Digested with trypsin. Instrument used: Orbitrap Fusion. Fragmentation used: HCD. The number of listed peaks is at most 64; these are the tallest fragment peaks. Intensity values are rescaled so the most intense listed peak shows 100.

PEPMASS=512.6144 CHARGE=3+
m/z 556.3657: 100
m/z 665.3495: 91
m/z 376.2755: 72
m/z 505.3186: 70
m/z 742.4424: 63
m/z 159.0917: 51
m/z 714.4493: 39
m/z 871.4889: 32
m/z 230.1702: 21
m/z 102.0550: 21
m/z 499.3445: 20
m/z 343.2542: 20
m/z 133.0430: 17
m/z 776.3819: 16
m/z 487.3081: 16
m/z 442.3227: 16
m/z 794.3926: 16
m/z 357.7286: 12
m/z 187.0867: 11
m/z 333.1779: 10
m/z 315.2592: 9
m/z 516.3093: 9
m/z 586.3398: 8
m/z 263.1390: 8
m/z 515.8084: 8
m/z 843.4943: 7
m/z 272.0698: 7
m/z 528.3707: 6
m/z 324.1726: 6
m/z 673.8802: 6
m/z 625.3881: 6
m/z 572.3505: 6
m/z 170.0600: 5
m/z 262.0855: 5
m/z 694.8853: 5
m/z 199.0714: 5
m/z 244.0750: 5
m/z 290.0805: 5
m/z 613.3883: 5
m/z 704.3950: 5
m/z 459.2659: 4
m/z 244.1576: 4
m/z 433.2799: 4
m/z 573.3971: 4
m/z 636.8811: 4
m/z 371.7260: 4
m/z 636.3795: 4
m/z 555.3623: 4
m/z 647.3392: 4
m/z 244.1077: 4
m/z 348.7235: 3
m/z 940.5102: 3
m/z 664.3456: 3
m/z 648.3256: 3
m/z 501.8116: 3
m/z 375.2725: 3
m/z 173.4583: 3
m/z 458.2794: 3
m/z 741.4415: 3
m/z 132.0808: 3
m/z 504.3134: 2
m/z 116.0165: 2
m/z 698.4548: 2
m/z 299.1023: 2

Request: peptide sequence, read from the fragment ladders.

The precursor at m/z 512.6144, charge 3+, has a neutral mass of 1534.821 Da.

y ladder as read from the C-terminus, with water plus a proton (19.018) as the base:
y1 376.2755: +357.2577 = K(+229.16)
y2 505.3186: +129.0431 = E
y3 665.3495: +160.0309 = C(+57.02)
y4 794.3926: +129.0431 = E
MH+ - last y ion: 741.44 = residues not identified by this step

Take a proton (1.007) as the start and read the b series from the N-terminus:
b1 343.2542: +342.2469 = L/I with the terminal +229.16
b2 442.3227: +99.0685 = V
b3 499.3445: +57.0218 = G
b4 556.3657: +57.0212 = G
b5 742.4424: +186.0767 = W
b6 871.4889: +129.0465 = E
From the final b ion to the whole peptide (MH+ minus water): 646.33 = residues not identified by this step

So the match is [+229.1629]-IVGGWEC[+57.0215]EK[+229.1629], and its mass works out to 1534.822 Da. The masses do not tell L from I, so that choice is not read from the ladders.

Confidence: almost certain, 99%
Peak labels:
| m/z | ion |
|---|---|
| 376.2755 | y(1) |
| 505.3186 | y(2) |
| 665.3495 | y(3) |
| 333.1779 | y(3)²⁺ |
| 794.3926 | y(4) |
| 343.2542 | b(1) |
| 442.3227 | b(2) |
| 499.3445 | b(3) |
| 556.3657 | b(4) |
| 742.4424 | b(5) |
| 871.4889 | b(6) |
| 487.3081 | y(2)-H2O |
| 244.1576 | y(2)-H2O²⁺ |
| 647.3392 | y(3)-H2O |
| 648.3256 | y(3)-NH3 |
| 324.1726 | y(3)-H2O²⁺ |
| 776.3819 | y(4)-H2O |
| 315.2592 | a(1) |
| 528.3707 | a(4) |
| 714.4493 | a(5) |
| 843.4943 | a(6) |
| 244.1077 | int GW |
| 262.0855 | int EC[+57.0215]-CO |
| 272.0698 | int EC[+57.0215]-H2O |
| 290.0805 | int EC[+57.0215] |
| 102.0550 | imm(E) |
| 133.0430 | imm(C(cam)) |
| 159.0917 | imm(W) |
| 230.1702 | tag ion |